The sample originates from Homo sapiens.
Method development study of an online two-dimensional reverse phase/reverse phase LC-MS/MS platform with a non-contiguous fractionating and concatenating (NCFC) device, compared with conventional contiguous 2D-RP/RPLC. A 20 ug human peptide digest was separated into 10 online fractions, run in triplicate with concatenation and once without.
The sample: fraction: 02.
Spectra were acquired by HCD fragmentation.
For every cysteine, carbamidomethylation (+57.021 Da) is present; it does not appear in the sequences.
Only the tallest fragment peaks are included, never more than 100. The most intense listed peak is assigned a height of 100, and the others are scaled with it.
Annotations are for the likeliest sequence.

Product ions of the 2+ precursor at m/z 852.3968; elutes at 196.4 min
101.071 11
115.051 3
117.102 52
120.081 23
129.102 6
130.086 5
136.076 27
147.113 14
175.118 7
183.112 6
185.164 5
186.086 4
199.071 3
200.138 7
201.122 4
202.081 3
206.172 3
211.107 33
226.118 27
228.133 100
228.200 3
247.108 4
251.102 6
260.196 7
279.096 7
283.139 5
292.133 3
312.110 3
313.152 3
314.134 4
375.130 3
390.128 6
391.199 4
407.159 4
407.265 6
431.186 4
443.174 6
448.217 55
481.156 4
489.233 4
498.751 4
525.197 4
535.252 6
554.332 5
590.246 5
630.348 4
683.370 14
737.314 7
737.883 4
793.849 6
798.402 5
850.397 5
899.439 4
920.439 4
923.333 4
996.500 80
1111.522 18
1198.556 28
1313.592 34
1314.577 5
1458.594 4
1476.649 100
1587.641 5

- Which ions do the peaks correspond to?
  {"y1": 147.11, "y2": 260.20, "y3": 407.27, "y4": 554.33, "y5": 683.37, "y6": 798.40, "y7": 899.44, "y8": 996.50, "y8++": 498.75, "y9": 1111.52, "y10": 1198.56, "y11": 1313.59, "y12": 1476.65, "b2": 228.13, "b3": 391.20, "y1-H2O": 129.10, "y1-NH3": 130.09, "y13-H2O++": 793.85, "b2-NH3": 211.11, "a2": 200.14, "int. YN(+0.98)-CO": 251.10, "int. YN(+0.98)": 279.10, "int. DPT": 314.13, "int. PTDE": 443.17, "int. YN(+0.98)SD": 481.16, "int. PTDEF": 590.25, "int. PTDEFF": 737.31, "imm Q": 101.07, "imm F": 120.08, "imm Y": 136.08}

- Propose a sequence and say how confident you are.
  VQYN(+0.98)SDPTDEFFLK, very high